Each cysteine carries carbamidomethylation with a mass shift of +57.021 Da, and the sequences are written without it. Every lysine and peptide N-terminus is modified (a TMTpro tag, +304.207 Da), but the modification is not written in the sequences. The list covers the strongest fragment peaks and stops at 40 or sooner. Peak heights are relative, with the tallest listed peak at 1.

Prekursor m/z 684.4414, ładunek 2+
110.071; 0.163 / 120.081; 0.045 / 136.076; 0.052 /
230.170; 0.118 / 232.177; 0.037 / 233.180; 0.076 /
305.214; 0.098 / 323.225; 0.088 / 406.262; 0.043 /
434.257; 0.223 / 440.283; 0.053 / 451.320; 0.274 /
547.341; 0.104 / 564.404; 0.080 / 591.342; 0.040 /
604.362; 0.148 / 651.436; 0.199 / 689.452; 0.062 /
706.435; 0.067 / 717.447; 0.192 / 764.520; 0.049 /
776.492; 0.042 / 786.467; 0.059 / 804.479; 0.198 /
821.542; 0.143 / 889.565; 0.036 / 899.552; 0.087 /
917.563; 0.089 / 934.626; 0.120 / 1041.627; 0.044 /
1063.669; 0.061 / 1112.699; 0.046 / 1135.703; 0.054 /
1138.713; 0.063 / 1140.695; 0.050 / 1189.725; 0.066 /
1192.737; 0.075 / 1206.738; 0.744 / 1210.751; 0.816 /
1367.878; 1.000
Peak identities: 451.320 [y1 +K], 564.404 [y2 +I], 651.436 [y3 +S], 764.520 [y4 +L], 821.542 [y5 +G], 934.626 [y6 +L], 434.257 [b1 +E], 547.341 [b2 +L], 604.362 [b3 +G], 717.447 [b4 +L], 804.479 [b5 +S], 917.563 [b6 +I], 786.467 [b5-H2O], 899.552 [b6-H2O], 406.262 [a1], 689.452 [a4], 889.565 [a6], 1367.878 [precursor], 305.214 [cleaved tag]
Peptide call: ELGLSIK
Confidence: low, 50%
Other possibilities: ELGISLK (low, 50%)
I/L variants: identical fragment masses.

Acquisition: Organism of origin: Rattus norvegicus. Experimental condition: material: hippocampus; time: aged (70 weeks old at start); tmt mix: ethanol gavage and water gavage rats; fraction: 10. Proteolytic enzyme: trypsin. Instrument | Q Exactive HF.